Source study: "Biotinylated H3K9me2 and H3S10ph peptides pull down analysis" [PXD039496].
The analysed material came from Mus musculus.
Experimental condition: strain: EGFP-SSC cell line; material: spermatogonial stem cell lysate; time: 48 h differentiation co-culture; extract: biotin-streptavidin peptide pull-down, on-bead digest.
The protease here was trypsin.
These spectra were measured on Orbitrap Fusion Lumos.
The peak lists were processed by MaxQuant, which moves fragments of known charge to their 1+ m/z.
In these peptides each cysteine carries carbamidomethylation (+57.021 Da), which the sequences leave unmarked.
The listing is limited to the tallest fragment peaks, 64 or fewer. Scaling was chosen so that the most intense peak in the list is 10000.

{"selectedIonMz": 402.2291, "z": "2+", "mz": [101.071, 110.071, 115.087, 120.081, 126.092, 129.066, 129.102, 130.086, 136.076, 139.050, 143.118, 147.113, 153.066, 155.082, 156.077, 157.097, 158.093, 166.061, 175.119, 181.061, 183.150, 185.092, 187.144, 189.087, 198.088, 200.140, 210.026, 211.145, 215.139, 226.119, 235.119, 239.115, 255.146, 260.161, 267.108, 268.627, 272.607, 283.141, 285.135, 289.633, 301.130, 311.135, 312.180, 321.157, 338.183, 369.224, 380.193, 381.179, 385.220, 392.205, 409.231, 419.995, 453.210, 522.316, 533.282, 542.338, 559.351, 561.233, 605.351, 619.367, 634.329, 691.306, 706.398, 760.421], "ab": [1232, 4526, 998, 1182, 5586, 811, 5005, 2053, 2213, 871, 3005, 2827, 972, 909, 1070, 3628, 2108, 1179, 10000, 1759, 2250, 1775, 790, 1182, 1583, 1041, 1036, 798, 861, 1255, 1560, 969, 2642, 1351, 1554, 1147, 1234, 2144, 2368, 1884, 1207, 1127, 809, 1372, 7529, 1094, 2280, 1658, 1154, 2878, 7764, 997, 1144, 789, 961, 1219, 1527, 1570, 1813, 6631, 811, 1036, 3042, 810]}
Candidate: PSPLPHR, probability 99%
PTMs: none
Elemental formula: C36H58N12O9
Calculated monoisotopic mass: 802.4450 Da
Precursor mass error: -1.6 ppm
Bonds covered: 6 of 6
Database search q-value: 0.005
Observed mass: 802.444 Da
Termini: one end was not made by the enzyme
Residues whose order the peaks leave open: none
Marked peaks: 175.119: y1, 312.180: y2, 409.231: y3, 522.316: y4, 619.367: y5, 706.398: y6, 185.092: b2, 158.093: y1-NH3, 392.205: y3-NH3, 157.097: a2, 110.071: immonium H